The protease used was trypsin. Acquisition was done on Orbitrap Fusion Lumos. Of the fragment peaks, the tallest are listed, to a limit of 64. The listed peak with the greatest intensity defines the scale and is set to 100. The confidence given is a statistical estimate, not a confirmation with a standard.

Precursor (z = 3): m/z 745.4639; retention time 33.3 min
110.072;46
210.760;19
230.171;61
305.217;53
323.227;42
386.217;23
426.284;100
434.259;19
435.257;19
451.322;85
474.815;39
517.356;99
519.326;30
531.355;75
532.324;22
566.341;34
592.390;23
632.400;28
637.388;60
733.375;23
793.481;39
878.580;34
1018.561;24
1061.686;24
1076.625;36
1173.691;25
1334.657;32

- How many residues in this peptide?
  Number of residues: 13.

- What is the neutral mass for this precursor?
  It comes to 2233.370 Da, via (m/z − 1.00728) × 3.

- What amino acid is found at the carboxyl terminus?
  Lysine, K.

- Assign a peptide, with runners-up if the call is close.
  [TMTpro]-K[TMTpro]NPLPPSVGVADK[TMTpro]
How sure: high

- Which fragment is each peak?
  305.22 (whole tag); 426.28 (b2++); 451.32 (y1); 474.82 (b3++); 531.36 (b4++); 566.34 (y2); 637.39 (y3); 793.48 (y5); 1061.69 (b4); 1076.63 (y8); 1173.69 (y9)

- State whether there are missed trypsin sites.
  1 missed: after K1.

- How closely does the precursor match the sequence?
  The deviation from the calculated m/z of 745.4611 is +3.7 ppm.

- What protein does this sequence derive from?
  SERPINE1 mRNA-binding protein 1 (Serbp1, Q9CY58), residues 79 to 91.